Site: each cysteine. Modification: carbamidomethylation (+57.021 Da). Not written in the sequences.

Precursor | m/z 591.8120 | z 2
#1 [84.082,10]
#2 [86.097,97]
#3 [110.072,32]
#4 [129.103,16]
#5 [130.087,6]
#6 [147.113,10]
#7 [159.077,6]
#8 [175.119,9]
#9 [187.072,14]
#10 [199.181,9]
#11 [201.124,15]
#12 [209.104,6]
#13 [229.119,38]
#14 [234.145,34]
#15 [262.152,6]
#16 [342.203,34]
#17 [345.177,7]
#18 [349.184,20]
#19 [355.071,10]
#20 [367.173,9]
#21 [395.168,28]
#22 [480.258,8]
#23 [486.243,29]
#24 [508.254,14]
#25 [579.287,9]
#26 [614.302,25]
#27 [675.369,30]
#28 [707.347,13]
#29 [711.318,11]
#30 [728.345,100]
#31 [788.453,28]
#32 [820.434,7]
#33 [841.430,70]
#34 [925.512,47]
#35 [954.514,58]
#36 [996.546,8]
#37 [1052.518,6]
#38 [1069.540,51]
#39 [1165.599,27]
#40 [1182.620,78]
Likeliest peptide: DAAHLAQLESK, very strong
Formula: C50H83N15O18 | Matched intensity: 49% | Observed mass: 1181.609 Da
Fragment assignments: K-NH3 immonium = 84.082, L/I immonium = 86.097, H immonium = 110.072, y1-H2O = 129.103, y1-NH3 = 130.087, y1 = 147.113, a2 = 159.077, b2 = 187.072, y2 = 234.145, y3-H2O = 345.177, a4 = 367.173, b4 = 395.168, a5 = 480.258, b5 = 508.254, b6 = 579.287, y6 = 675.369, b7 = 707.347, y7 = 788.453, b8 = 820.434, y8 = 925.512, y9 = 996.546, precursor = 1182.620

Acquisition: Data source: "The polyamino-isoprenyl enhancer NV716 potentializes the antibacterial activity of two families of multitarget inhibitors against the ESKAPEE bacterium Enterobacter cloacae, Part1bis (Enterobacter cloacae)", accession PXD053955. Species sampled: Enterobacter cloacae. Sample conditions: strain: ATCC 23355; material: cell lysate; extract: streptavidin enrichment of click-labelled proteins. Protease used: trypsin. The mass spectrometer used for acquisition was Q Exactive Plus. Multiply charged fragments may be listed at their singly charged m/z, since the data were charge-deconvoluted.